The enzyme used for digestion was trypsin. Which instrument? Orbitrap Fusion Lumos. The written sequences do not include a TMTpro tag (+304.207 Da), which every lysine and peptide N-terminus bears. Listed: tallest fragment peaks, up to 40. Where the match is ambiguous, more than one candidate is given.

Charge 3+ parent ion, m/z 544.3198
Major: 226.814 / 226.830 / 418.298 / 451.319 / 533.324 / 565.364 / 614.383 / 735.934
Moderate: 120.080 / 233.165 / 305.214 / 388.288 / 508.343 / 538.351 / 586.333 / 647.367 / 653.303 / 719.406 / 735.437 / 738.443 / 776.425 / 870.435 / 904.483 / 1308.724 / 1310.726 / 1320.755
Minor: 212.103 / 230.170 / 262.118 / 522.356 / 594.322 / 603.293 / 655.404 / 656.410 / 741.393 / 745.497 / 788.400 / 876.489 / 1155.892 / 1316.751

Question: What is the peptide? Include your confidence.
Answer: LDWGQIYK
P(correct): 99%

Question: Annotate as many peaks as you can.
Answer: [(451.319, "y1"), (614.383, "y2"), (418.298, "b1"), (533.324, "b2"), (719.406, "b3"), (776.425, "b4"), (904.483, "b5"), (876.489, "a5"), (305.214, "whole tag")]